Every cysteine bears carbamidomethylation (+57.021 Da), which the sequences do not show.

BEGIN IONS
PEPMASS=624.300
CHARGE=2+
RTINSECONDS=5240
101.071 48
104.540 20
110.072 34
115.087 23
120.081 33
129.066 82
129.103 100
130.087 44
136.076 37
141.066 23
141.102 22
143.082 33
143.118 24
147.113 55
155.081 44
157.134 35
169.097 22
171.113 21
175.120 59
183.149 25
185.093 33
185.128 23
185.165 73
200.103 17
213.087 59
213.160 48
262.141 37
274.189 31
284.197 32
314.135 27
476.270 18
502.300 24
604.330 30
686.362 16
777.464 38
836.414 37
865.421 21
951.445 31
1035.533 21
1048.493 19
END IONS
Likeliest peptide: GAAPDTMGATLDK
Match probability: 99%
Mods: none; Calculated monoisotopic mass: 1246.5864 Da; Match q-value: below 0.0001; Protein: UDP-N-acetylglucosamine 1-carboxyvinyltransferase (murA, Q7WDY6); Location: 254-266; Organism: Bordetella bronchiseptica; Observed mass: 1246.585 Da
Labelled peaks:
  147.11 y1
  262.14 y2
  476.27 y4
  604.33 y6
  836.41 y8
  951.45 y9
  1048.49 y10
  129.07 b2
  200.10 b3
  129.10 y1-H2O
  130.09 y1-NH3
  101.07 a2
  314.14 internal PDT

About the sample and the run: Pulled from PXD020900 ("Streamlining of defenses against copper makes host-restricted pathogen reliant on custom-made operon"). The sample originates from Bordetella bronchiseptica. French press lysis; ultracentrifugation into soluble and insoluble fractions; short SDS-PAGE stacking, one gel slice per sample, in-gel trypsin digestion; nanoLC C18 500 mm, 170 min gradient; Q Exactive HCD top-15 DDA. Proteins were proteolysed with trypsin. Instrument used: Q Exactive.